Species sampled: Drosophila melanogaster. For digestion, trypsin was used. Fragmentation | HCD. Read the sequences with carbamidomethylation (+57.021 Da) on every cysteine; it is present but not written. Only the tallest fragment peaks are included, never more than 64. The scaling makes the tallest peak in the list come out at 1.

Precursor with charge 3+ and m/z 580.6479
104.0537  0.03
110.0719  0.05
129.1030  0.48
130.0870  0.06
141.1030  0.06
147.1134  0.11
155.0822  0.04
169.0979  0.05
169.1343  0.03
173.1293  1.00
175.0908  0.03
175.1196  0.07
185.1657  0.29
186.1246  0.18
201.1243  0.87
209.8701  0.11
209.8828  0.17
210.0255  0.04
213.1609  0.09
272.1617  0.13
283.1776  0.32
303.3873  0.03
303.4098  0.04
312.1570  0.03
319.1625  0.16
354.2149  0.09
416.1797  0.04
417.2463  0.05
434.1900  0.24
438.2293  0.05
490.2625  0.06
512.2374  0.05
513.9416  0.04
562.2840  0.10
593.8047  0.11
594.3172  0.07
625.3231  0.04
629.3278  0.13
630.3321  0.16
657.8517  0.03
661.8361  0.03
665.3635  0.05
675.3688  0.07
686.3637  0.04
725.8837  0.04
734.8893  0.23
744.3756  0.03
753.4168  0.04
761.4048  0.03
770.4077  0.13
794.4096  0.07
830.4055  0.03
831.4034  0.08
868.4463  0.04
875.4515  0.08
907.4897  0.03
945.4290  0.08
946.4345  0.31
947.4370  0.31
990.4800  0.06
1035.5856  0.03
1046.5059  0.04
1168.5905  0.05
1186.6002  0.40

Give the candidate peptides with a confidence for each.
1. SLAPGKPVDAEIKN[Deamidated]GDK [high]

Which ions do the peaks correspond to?
129.10 (y1-H2O+); 130.09 (y1-NH3+); 141.10 (int. AP-CO); 147.11 (y1+); 155.08 (int. PG); 169.10 (int. AP); 173.13 (a2+); 186.12 (int. GK); 201.12 (b2+); 272.16 (b3+); 283.18 (int. PGK); 312.16 (int. PVD); 319.16 (y3+); 354.21 (int. APGK); 416.18 (y4-H2O+); 434.19 (y4+); 438.23 (y8++); 490.26 (y14+++); 512.24 (int. PVDAE); 513.94 (y15+++); 562.28 (y5+); 593.80 (y11++); 625.32 (int. PVDAEI); 657.85 (y12++); 675.37 (y6+); 686.36 (y13++); 725.88 (y14-H2O++); 734.89 (y14++); 761.40 (y15-H2O++); 770.41 (y15++); 875.45 (y8+); 990.48 (y9+); 1168.59 (y11-H2O+); 1186.60 (y11+)